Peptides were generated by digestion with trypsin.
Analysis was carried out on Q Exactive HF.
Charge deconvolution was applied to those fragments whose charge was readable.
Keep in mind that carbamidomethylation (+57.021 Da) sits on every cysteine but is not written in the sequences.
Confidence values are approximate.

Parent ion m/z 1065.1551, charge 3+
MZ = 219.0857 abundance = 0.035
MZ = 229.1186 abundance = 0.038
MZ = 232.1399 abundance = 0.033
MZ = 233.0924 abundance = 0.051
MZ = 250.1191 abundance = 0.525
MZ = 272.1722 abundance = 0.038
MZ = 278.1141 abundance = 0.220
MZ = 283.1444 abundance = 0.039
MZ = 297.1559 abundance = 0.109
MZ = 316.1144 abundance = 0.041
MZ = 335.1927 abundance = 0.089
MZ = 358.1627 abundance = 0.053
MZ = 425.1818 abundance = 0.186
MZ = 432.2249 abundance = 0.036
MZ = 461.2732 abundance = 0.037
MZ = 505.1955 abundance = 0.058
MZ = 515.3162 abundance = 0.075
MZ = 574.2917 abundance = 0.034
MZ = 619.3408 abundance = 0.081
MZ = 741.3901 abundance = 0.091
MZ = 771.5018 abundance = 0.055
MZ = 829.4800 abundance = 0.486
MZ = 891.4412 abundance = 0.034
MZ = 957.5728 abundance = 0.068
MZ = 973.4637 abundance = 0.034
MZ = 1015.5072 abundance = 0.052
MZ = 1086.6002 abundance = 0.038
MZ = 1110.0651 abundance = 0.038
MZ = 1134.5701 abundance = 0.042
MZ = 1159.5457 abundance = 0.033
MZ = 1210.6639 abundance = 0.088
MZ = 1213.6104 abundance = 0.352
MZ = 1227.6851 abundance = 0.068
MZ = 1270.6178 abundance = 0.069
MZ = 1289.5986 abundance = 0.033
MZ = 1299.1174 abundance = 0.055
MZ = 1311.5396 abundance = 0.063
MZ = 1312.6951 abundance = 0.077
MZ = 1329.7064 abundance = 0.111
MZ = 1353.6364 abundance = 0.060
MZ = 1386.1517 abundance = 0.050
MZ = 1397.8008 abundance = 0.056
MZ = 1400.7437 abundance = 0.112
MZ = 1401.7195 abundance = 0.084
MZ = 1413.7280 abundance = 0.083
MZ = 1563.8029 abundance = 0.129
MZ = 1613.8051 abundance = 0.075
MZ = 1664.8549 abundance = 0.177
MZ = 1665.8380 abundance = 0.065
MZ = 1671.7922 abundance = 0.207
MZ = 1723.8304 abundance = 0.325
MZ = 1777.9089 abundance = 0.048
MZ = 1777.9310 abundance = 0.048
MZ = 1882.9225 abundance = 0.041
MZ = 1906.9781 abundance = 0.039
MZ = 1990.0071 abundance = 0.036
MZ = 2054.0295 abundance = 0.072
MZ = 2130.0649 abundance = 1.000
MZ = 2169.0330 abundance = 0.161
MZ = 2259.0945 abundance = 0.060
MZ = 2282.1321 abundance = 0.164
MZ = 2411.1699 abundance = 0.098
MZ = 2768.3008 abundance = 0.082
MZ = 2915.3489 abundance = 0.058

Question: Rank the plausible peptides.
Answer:
#1 NYFGDGEELDM(+15.99)ELTYANEEKPLGTAGSVK (prob. 99%)

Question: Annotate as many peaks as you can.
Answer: int. LD 229.12 | a2 250.12 | b2 278.11 | int. GEE 316.11 | int. ELD 358.16 | b3 425.18 | y5 461.27 | int. ELDM(+15.99) 505.20 | y7 619.34 | y9 829.48 | y10 957.57 | y23^2+ 1270.62 | y24^2+ 1299.12 | y13-NH3 1312.70 | y13 1329.71 | y14 1400.74 | y15 1563.80 | y16 1664.85 | y17 1777.93 | y18 1906.98 | y19-CH4SO 1990.01 | y19 2054.03 | y20 2169.03 | y21 2282.13 | y22 2411.17

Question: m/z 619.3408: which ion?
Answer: m/z 619.3408 is y7: the last 7 residues (GTAGSVK), charge 1+.

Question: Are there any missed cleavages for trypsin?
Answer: It has none.

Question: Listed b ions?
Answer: b2 and b3.